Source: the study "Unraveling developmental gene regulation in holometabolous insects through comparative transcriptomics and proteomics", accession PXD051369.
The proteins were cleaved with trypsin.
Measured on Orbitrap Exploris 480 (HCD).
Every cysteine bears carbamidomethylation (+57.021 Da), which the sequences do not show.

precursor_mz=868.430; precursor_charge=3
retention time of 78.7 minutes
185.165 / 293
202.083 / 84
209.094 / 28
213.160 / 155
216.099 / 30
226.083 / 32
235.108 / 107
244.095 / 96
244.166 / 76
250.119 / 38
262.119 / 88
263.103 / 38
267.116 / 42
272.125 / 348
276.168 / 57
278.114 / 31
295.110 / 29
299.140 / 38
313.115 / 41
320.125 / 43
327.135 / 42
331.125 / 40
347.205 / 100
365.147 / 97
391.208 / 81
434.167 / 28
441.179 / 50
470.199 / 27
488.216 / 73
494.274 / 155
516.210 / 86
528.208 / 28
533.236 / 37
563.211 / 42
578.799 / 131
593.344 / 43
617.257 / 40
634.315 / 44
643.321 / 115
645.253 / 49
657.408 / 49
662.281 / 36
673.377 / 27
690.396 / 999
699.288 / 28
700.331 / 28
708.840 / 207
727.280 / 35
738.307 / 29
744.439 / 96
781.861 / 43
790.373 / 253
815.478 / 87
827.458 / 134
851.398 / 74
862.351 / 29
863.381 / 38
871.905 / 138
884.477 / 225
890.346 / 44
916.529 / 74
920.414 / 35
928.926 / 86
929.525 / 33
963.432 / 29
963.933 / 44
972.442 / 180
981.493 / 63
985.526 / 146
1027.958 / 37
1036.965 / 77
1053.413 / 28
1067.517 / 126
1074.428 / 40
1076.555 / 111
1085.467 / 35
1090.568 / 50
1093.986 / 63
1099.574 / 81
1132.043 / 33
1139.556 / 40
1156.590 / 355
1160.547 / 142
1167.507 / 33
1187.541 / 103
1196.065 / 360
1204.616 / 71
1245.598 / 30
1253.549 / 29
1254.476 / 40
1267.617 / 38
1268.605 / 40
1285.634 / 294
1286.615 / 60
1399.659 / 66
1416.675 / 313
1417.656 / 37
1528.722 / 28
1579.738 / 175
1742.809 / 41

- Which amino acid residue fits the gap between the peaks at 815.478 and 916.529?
  For a gap of 101.051, the match is threonine (T), with residue mass 101.048.

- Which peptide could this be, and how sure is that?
  LVAGEGDNCRDVIQCTASGIQAIR
Reliability: 99%

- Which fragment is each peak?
  * 185.165 = a2
* 213.160 = b2
* 216.099 = internal ASG
* 226.083 = internal GEG-18
* 244.095 = internal GEG
* 657.408 = y6
* 700.331 = b13^2+
* 744.439 = y7
* 815.478 = y8
* 916.529 = y9
* 981.493 = y17^2+
* 1067.517 = y19^2+
* 1076.555 = y10
* 1132.043 = y20^2+
* 1160.547 = y21^2+
* 1187.541 = y22-17^2+
* 1196.065 = y22^2+
* 1204.616 = y11
* 1245.598 = y23^2+
* 1399.659 = b13

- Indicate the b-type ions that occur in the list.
  b2 and b13.

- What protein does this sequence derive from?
  Chitin deacetylase 1 (CDA1, H9J9M0), residues 56 to 79 (other genes whose proteins hold it: 1).